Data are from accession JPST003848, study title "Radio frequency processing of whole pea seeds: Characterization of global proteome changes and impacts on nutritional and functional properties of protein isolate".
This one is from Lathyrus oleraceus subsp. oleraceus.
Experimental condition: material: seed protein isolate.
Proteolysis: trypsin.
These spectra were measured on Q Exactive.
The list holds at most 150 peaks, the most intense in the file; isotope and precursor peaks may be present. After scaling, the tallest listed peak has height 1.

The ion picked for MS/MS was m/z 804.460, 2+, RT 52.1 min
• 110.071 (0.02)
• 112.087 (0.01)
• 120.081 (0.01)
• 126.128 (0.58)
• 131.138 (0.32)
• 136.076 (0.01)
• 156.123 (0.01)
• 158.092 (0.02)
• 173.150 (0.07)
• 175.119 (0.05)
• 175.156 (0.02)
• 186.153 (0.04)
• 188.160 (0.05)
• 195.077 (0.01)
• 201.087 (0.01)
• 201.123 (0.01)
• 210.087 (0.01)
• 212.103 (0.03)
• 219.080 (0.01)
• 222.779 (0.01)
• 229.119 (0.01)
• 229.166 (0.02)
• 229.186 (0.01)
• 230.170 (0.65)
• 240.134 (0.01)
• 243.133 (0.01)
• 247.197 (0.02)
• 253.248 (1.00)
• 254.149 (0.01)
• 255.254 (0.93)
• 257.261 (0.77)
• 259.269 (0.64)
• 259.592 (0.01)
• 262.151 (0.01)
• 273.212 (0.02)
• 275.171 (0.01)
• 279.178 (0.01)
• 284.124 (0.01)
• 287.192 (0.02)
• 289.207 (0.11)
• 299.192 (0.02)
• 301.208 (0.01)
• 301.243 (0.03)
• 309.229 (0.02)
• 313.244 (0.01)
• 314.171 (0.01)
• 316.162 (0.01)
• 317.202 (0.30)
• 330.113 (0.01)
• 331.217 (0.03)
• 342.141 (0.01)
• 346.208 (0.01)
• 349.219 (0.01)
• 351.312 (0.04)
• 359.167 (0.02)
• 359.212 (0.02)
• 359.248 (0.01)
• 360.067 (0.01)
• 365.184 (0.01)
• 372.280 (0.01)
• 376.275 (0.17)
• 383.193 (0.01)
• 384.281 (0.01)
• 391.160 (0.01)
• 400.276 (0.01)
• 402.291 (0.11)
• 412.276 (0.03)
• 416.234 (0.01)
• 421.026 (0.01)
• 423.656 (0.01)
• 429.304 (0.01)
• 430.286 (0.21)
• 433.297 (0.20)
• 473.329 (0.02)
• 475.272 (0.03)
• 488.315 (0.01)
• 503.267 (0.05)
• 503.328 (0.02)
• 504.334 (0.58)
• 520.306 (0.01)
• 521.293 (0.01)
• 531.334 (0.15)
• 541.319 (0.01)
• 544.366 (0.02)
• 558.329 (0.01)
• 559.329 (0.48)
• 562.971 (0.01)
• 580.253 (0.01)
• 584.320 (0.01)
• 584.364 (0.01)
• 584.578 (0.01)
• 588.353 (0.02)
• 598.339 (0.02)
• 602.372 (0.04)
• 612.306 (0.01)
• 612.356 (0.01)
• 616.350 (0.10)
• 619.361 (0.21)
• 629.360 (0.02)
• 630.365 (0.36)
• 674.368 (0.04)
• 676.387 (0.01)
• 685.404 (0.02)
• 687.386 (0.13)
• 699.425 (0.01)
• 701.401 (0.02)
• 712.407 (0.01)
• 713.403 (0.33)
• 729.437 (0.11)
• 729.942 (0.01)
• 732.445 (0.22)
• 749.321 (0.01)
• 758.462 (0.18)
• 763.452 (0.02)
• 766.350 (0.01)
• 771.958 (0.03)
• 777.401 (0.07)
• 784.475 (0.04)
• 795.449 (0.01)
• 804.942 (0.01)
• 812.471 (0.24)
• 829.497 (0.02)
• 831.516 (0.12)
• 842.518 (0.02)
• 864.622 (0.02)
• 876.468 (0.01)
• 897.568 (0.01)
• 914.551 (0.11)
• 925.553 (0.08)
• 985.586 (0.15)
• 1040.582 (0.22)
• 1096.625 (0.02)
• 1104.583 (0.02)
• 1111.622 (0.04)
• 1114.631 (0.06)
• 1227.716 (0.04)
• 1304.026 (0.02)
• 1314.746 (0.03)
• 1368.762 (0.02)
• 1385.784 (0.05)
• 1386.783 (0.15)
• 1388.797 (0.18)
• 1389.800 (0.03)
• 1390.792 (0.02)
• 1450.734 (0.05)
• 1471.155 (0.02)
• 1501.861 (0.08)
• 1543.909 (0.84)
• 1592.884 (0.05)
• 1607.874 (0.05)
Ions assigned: 126.128 (tag reporter) | 131.138 (tag reporter) | 230.170 (whole tag) | 289.207 (a1) | 314.171 (internal-LEA) | 317.202 (b1) | 359.248 (y1-NH3) | 376.275 (y1) | 402.291 (a2) | 412.276 (b2-H2O) | 430.286 (b2) | 433.297 (y2) | 504.334 (y3) | 531.334 (a3) | 541.319 (b3-H2O) | 559.329 (b3) | 602.372 (a4) | 612.356 (b4-H2O) | 619.361 (y4) | 630.365 (b4) | 713.403 (b5-CH4SO) | 732.445 (y5) | 777.401 (b5) | 795.449 (precursor-H2O²⁺) | 812.471 (b6-CH4SO) | 831.516 (y6) | 876.468 (b6) | 914.551 (y7-CH4SO) | 925.553 (b7-CH4SO) | 985.586 (y8-CH4SO) | 1040.582 (b8-CH4SO) | 1104.583 (b8) | 1111.622 (b9-CH4SO) | 1114.631 (y9-CH4SO) | 1227.716 (y10-CH4SO)
Peptide matches:
- [TMT6plex]-SLEAM[Oxidation]VIDAGK[TMT6plex] (confidence 99%)
Chemical formula: C64[13C]8H124N14[15N]2O22S; Theoretical neutral mass: 1606.9006 Da; Backbone bonds with an ion: 10 of 10; Residues whose order the peaks leave open: none